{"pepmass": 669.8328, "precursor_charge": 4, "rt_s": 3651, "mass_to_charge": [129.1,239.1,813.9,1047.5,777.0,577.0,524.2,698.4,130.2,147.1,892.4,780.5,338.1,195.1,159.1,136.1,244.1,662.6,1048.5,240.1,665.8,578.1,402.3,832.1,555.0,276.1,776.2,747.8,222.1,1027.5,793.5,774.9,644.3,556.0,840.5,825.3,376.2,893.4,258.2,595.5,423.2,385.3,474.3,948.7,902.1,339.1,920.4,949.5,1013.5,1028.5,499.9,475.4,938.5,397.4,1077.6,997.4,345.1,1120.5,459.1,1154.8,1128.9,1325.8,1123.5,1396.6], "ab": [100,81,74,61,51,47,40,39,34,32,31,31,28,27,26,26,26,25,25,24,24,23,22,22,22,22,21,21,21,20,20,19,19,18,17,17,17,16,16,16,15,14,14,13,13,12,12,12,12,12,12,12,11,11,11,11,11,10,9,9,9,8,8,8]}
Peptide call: THVGEKELCQGVAGDTLMRDIFEK
Reliability: 99%
Elemental formula: C114H186N32O38S2 | Calculated mass: 2675.3047 Da | Precursor error: -1.0 ppm | Observed mass: 2675.302 Da
Fragment matches: 147.1: y1+; 276.1: y2+; 423.2: y3+; 938.5: y7+; 577.0: y9++; 698.4: y12++; 747.8: y13++; 840.5: y15++; 892.4: y16++; 948.7: y17++; 780.5: y21+++; 239.1: b2+; 338.1: b3+; 524.2: b5+; 997.4: b9+; 129.1: y1-H2O+; 258.2: y2-H2O+; 920.4: y7-H2O+; 813.9: b16++ or y22+++; 1013.5: b19++ or y18++

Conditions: The sample was obtained from Xenopus laevis. Conditions of this sample: material: egg extract; extract: biotinylated H3.3 N-terminal tail peptide pull-down, streptavidin beads. enzyme=trypsin. Mass spectrometer Orbitrap Fusion, fragmentation HCD. Fragment m/z values are accurate only to about 0.5.